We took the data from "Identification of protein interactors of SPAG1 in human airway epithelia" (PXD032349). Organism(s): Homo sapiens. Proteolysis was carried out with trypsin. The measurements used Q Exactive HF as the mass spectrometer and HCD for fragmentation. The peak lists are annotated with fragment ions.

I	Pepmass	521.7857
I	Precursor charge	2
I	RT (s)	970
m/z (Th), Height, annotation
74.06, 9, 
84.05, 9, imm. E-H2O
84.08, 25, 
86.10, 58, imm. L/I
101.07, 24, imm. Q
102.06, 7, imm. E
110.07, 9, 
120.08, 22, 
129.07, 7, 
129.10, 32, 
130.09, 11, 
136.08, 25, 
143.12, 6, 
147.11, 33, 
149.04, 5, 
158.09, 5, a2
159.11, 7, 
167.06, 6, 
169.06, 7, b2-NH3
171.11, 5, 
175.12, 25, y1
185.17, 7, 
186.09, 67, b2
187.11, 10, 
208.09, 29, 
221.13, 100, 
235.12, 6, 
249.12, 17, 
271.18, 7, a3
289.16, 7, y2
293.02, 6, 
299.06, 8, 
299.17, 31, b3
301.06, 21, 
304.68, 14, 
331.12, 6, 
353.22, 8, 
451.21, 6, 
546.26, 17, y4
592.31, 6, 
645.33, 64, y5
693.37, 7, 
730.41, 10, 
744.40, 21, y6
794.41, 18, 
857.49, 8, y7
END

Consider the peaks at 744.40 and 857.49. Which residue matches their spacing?
Observed 113.09, residue mass 113.08, matched to leucine or isoleucine (L/I).

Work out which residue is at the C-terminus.
Arginine, i.e. R.

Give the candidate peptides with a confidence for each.
ANLVVQENR
Certainty: 99%

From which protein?
Dynein axonemal heavy chain 5 (DNAH5, Q8TE73), residues 3428 to 3436.

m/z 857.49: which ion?
What appears at m/z 857.49 is y7, namely the last 7 residues (LVVQENR), charge 1+.